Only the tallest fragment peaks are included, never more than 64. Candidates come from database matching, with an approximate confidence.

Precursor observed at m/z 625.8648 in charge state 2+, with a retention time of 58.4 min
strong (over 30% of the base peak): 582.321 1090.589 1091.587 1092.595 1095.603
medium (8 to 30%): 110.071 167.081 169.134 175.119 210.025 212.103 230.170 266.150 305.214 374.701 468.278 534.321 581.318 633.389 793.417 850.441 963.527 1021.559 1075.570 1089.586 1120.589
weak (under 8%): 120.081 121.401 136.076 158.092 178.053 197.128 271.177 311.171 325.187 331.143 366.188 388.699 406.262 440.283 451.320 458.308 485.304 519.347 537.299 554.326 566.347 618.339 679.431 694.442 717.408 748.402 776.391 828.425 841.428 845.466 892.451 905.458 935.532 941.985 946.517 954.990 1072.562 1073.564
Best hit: [TMTpro]-TQVC[Carbamidomethyl]GILR - almost certain, 99%
Elemental formula: C47[13C]7H96N14[15N]2O15S; Share of listed intensity explained: 19%; Bond coverage: 7 of 7
Ions assigned: y1-NH3 (158.092) | y1 (175.119) | y2-NH3 (271.177) | cleaved tag (305.214) | b1 (406.262) | y4 (458.308) | b2 (534.321) | y5 (618.339) | b3 (633.389) | y6 (717.408) | b4-NH3 (776.391) | b4 (793.417) | y7 (845.466) | b5 (850.441) | a6 (935.532) | b6 (963.527)

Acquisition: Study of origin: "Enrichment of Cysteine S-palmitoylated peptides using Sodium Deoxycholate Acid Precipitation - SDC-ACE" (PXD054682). Species in the dataset: Acyrthosiphon pisum and Mus musculus. Recorded for this sample: material: tissue membrane protein fraction (pooled TMT mix of six tissues); tmt channels: kidney, heart, brain, liver, brown adipose tissue, white adipose tissue (2 replicates each), tissue mixture; extract: SDC-ACE enriched de-palmitoylated peptides; method: TMTpro labelling, high pH RP fractionation, Orbitrap Exploris 480, HCD; fraction: high pH fraction 05. Peptides were generated by digestion with trypsin. The technique used to fragment the peptides was HCD.